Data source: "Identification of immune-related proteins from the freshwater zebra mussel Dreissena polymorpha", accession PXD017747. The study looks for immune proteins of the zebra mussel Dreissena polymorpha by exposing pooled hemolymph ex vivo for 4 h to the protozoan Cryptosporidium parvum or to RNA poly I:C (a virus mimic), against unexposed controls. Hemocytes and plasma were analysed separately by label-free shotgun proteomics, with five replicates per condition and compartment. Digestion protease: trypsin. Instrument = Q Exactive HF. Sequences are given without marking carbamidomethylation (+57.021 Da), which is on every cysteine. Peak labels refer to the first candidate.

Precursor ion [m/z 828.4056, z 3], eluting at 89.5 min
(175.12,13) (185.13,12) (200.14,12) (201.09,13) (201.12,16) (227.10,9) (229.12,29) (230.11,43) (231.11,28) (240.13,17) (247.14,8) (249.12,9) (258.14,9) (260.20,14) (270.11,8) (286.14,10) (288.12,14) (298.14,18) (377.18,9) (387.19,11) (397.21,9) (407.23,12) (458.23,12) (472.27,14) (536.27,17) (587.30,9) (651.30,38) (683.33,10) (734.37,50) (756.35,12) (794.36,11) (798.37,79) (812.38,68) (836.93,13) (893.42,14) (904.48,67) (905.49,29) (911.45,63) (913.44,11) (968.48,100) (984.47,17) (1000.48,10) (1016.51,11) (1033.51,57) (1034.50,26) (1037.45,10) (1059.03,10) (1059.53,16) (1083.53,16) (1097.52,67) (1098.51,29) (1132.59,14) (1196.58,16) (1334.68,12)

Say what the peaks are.
y2 +LK (260.20), y3 +M(ox) (407.23), y4 +E (536.27), y5 +D (651.30), y6 +F (798.37), y8 +GI (968.48), y9 +E (1097.52), y10 +V (1196.58), b3 +VSA (258.14), b4 +E (387.19), b5 +A (458.23), b8 +GPA (683.33), b9 +E (812.38), b10 +V (911.45), y4-CH4SO (472.27), y5-CH4SO (587.30), y6-CH4SO (734.37), y8-CH4SO (904.48), y9-CH4SO (1033.51), y10-CH4SO (1132.59), b3-H2O (240.13), b9-H2O (794.36), b10-H2O (893.42), int AE (201.09), int EV-CO (201.12), int EV (229.12), int TQ (230.11), int FT-H2O (231.11), int VF (247.14), int FT (249.12), int SAE-H2O (270.11), int VEG (286.14), int SAE (288.12), int PAE (298.14), int FTQ (377.18), int PAEV (397.21)

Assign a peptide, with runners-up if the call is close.
  VSAEAGPAEVFTQVEGIFDEM(ox)LK | secure